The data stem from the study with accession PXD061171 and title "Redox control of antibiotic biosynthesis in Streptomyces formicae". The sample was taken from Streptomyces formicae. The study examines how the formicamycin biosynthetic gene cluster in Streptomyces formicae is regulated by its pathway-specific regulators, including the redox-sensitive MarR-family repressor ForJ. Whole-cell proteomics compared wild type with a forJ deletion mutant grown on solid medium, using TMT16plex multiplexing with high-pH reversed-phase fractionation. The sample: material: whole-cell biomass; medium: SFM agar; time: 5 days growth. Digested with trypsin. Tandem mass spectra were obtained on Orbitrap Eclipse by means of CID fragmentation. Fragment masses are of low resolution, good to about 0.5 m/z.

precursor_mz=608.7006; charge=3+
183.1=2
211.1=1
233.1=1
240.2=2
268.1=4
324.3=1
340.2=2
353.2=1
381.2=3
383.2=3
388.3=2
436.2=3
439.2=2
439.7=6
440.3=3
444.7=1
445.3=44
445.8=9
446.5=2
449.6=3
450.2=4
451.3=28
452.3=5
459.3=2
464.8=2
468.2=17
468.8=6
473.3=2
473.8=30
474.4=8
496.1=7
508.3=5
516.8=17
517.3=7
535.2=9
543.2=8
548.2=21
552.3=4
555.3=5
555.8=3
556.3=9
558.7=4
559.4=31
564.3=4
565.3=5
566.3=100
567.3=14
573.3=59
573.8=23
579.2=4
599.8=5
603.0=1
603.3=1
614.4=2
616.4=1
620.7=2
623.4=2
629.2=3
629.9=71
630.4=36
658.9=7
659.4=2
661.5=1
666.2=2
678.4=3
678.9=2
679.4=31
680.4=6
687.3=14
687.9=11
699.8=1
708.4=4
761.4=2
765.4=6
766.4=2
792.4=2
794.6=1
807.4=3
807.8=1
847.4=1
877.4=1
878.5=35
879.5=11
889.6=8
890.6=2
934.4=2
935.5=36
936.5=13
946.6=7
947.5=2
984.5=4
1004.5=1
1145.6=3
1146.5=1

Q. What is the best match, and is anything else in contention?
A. (tmtpro)-FQQGLGPLLDK(tmtpro)
Certainty: 99%
Could also be: nothing close

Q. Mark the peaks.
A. {"y2": 566.3, "b9 2+": 629.9, "b8 2+": 573.3, "y5 2+": 445.3, "b6": 935.5, "b5": 878.5, "y3": 679.4, "y6 2+": 473.8, "y1": 451.3, "y2-H2O": 548.2, "b7 2+": 516.8, "b6 2+": 468.2, "y2 isotope": 567.3, "b10 2+ or y10 2+": 687.3, "b6 isotope": 936.5, "b5 isotope": 879.5, "y5": 889.6, "y6": 946.6, "b4": 765.4, "b5 2+": 439.7, "y8 2+": 558.7, "a2": 552.3, "b8-H2O 2+": 564.3, "b3": 708.4, "b8": 1145.6, "y6 isotope": 947.5, "y3 2+": 340.2, "b4 isotope": 766.4, "y5 isotope": 890.6, "b8 isotope": 1146.5}

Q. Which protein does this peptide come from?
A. Uncharacterized protein (KY5_2432, A0A291Q6N6), residues 161 to 171.